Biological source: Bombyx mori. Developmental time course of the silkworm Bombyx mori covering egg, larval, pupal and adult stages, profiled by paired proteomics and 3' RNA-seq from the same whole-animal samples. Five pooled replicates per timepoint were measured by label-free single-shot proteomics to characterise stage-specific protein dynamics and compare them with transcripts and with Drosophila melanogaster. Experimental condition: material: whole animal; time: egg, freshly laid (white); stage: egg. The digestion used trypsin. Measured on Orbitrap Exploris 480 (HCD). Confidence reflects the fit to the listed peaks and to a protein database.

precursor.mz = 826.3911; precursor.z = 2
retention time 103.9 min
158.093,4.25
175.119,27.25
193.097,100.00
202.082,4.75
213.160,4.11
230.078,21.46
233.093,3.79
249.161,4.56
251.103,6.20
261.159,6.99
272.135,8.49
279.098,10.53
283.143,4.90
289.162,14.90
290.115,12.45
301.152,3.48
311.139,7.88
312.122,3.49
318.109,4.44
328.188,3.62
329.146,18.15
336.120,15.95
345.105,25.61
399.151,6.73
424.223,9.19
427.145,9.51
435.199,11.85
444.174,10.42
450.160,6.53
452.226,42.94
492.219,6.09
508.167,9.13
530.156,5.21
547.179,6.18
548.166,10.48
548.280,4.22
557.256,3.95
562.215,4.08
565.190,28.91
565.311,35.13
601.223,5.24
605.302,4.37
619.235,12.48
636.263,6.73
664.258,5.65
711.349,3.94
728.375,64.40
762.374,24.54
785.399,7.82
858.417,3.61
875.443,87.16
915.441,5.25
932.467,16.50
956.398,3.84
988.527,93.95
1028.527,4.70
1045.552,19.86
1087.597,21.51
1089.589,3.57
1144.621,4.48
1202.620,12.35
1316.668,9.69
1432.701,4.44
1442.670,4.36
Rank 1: [+57.0215]-YDNDVLFYIYNR
Confidence in the match: outside chance, 35%
Alternative assignments: YD[+57.0215]NDVLFYIYNR (outside chance, 35%)
Same sequence; the site is what is uncertain.
Precursor neutral mass: 1650.768 Da
Peaks accounted for (first sequence): 193.097: a1+; 988.527: y7+; 875.443: y6+; 728.375: y5+; 452.226: y3+; 565.311: y4+; 565.190: b4+; 175.119: y1+; 345.105: int. DND; 1087.597: y8+; 230.078: int. DN; 329.146: int. NDV; 336.120: b2+; 289.162: y2+; 1202.620: y9+; 435.199: y3-NH3+; 548.166: b4-NH3+; 444.174: int. DNDV; 1316.668: y10+; 424.223: int. LFY; 272.135: y2-NH3+; 311.139: int. FY; 261.159: int. LF; 636.263: a5+; 450.160: b3+; 547.179: b4-H2O+; 664.258: b5+; 283.143: int. FY-CO; 202.082: int. DN-CO; 318.109: b2-H2O+; 158.093: y1-NH3+; 548.280: y4-NH3+; 213.160: int. VL; 711.349: y5-NH3+; 328.188: int. DVL; 858.417: y6-NH3+